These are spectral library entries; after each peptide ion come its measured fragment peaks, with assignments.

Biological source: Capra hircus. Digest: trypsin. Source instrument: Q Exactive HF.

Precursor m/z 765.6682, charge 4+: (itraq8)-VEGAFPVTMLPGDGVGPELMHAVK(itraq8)
104.053 : 23.7 = imm M
110.071 : 15.3 = imm H
147.109 : 7.8
155.081 : 8.3 = internal-PG
169.133 : 14.7 = internal-PV-CO
197.129 : 9.4 = internal-PV
201.182 : 13.0
203.184 : 10.8
219.193 : 11.2
221.195 : 8.9
270.109 : 14.6 = internal-PGD
280.166 : 45.1 = internal-PVT-H2O
284.123 : 7.3 = internal-GPE
298.176 : 15.7 = internal-PVT
305.208 : 7.4
327.130 : 22.2 = internal-PGDG
398.204 : 18.3
404.277 : 16.1 = b1
426.199 : 6.6 = internal-PGDGV
451.315 : 24.0 = y1
453.256 : 7.0
533.319 : 10.4 = b2
550.383 : 14.0 = y2
590.342 : 12.2 = b3
621.419 : 19.3 = y3
633.384 : 9.1 = a4
643.365 : 12.2 = y9++
661.378 : 51.2 = b4
721.913 : 5.8
758.481 : 15.8 = y4
780.452 : 14.9 = a5
807.439 : 6.3 = y13++
808.446 : 100.0 = b5
855.961 : 9.6 = y14++
856.461 : 15.0 = y14++ 13C
889.520 : 8.5 = y5
1004.569 : 11.0 = b7
1087.607 : 16.3 = b8-H2O
1105.618 : 8.7 = b8
1285.719 : 7.4 = y9
Probability correct: 99%

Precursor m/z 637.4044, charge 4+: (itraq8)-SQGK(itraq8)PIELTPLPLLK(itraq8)
102.055 : 8.8 = imm E
110.072 : 12.8
141.103 : 11.1
143.111 : 7.4
145.102 : 19.6
147.109 : 16.5
149.117 : 8.0
183.149 : 79.2 = internal-PI-CO
183.168 : 7.2
201.183 : 35.4
203.184 : 14.7
205.191 : 7.9
211.144 : 45.6 = internal-PI
219.193 : 36.9
221.195 : 14.1
223.202 : 11.9
227.428 : 15.4
305.207 : 20.5
340.188 : 12.3 = internal-PIE
387.772 : 17.9 = y4++
392.240 : 6.5 = b1
451.315 : 67.5 = y1
452.324 : 8.4
491.314 : 8.9
504.815 : 6.7
505.312 : 100.0 = b4++
564.401 : 53.3 = y2
596.385 : 14.5
610.385 : 19.5 = b6++
660.908 : 11.6
674.904 : 45.8 = b7++
677.482 : 14.4 = y3
705.419 : 10.4
717.951 : 6.5
731.444 : 17.8 = b8++
759.472 : 6.4
759.959 : 14.9
772.969 : 28.4 = b9-H2O++
774.539 : 32.5 = y4
781.965 : 17.4 = b9++
Probability correct: 99%